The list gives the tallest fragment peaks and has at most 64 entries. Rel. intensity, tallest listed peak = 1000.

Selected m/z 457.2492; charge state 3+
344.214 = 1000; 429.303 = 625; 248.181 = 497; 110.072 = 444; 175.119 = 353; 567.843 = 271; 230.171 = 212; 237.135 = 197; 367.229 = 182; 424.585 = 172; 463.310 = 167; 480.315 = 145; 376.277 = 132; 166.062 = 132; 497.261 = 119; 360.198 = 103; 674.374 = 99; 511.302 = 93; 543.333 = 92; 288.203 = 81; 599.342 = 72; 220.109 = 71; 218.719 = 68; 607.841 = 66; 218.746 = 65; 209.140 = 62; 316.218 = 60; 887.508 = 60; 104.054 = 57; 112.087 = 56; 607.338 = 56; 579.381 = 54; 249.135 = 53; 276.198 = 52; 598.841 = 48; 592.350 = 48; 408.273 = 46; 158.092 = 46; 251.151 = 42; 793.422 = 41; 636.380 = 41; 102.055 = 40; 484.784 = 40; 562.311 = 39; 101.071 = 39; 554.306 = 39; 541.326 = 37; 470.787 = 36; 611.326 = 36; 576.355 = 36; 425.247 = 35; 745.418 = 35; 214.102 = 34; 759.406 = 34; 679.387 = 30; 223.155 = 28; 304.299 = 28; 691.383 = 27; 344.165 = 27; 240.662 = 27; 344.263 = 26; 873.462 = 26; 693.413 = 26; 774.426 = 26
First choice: [+229.1629]-AIEMAQHGQR
Assignment confidence: 0.85
Competing matches: none
PTMs: a TMT 6/10/11-plex tag on the N-terminus
Molecular formula: C54[13C]4H97N18[15N]O17S
Protein: Serine/threonine-protein kinase BRSK2 (Brsk2, D3ZML2)
Location: 401-410
Species: Rattus norvegicus
Measured neutral mass: 1368.726 Da
Fragment matches:
101.071  immonium Q
102.055  immonium E
104.054  immonium M
110.072  immonium H
112.087  immonium R-NH3
158.092  y(1)-NH3
175.119  y(1)
230.171  whole tag
249.135  y(4)++
360.198  y(3)
497.261  y(4)
543.333  b(3)
674.374  b(4)
745.418  b(5)
873.462  b(6)

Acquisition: Organism: Rattus norvegicus. Sample conditions: material: adenohypophysis; multiplexed conditions: negative control and GnRH (gonadorelin) treated. Digestion was done with trypsin. Instrument and fragmentation method: Q Exactive HF, HCD.